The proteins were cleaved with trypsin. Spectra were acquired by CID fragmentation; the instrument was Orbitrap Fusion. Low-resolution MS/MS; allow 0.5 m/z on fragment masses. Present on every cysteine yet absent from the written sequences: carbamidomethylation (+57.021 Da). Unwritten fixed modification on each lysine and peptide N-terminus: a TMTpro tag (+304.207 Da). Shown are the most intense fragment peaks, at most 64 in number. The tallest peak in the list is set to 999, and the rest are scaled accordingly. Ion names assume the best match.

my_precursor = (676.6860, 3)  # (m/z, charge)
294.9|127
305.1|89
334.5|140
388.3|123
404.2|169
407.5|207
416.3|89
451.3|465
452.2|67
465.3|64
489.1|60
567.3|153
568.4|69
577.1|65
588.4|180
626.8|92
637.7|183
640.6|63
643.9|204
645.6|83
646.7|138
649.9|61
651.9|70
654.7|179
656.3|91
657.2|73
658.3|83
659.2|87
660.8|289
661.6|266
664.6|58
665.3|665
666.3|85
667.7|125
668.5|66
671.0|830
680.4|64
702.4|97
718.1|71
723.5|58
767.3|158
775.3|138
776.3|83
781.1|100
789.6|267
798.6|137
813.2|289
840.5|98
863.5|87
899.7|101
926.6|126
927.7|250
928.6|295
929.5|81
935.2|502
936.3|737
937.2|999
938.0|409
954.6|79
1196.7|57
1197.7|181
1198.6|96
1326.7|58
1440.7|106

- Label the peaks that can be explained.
  * 294.9 = y2 2+
* 404.2 = b1
* 416.3 = y4 2+
* 451.3 = y1
* 452.2 = y1 iso1
* 567.3 = b2
* 568.4 = b2 iso1
* 588.4 = y2
* 671.0 = prec-H2O 3+
* 680.4 = b3
* 702.4 = y3
* 789.6 = b10 2+
* 813.2 = y10 2+
* 840.5 = b4
* 954.6 = b5
* 1197.7 = b7
* 1198.6 = b7 iso1
* 1326.7 = b8
* 1440.7 = b9

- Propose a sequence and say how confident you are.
  VYLCNQDENHK
Estimated probability: 0.99

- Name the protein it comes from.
  Desmocollin-2 (DSC2, Q02487), residues 838 to 848.

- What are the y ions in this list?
  y1, y2, y3, y4 and y10.